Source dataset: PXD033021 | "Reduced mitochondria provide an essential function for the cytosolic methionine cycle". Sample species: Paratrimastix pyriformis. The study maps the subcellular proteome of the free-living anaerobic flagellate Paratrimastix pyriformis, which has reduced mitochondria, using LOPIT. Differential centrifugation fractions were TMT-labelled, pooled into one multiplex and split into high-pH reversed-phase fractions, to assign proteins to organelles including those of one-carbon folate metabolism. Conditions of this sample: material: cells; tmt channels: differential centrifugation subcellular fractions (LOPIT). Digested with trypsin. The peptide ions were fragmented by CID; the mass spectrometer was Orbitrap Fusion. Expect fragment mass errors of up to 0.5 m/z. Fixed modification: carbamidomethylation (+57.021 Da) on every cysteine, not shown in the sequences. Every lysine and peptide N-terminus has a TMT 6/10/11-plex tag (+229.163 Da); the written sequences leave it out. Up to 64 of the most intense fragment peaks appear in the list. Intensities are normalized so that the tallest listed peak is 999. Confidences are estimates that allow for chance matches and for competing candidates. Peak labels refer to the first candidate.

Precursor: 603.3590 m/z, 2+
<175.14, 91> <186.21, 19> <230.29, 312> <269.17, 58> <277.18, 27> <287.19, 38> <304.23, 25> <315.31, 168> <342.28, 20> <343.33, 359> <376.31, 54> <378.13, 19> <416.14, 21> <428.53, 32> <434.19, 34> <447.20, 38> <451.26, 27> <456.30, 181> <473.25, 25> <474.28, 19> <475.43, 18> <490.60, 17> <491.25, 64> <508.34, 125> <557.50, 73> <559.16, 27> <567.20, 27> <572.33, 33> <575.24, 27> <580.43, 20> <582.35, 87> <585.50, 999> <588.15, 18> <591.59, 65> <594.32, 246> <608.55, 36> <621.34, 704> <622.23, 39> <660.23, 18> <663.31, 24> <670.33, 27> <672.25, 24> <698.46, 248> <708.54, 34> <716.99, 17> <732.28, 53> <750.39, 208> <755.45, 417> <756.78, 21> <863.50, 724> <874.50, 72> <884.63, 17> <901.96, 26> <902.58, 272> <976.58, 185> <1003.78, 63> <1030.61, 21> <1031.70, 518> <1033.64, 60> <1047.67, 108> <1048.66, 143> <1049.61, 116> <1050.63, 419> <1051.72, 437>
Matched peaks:
175.14	y1
304.23	y2
451.26	y3
508.34	y4
621.34	y5
750.39	y6
863.50	y7
343.33	b1
456.30	b2
585.50	b3
698.46	b4
755.45	b5
902.58	b6
1031.70	b7
287.19	y2-17
434.19	y3-17
491.25	y4-17
884.63	b6-18
315.31	a1
557.50	a3
594.32	parent-18(2+)
622.23	y5 iso1
Rank 1: ILEIGFER
ID confidence: very strong
Formula: C53[13C]4H93N12[15N]O15
Precursor error: +1.3 ppm
Cleavages seen: 7 of 7
Protein match: ATP-dependent RNA helicase (PAPYR_11923, A0ABQ8U2U5)
Position in protein: 4-11
Species: Paratrimastix pyriformis
Neutral mass: 1204.703 Da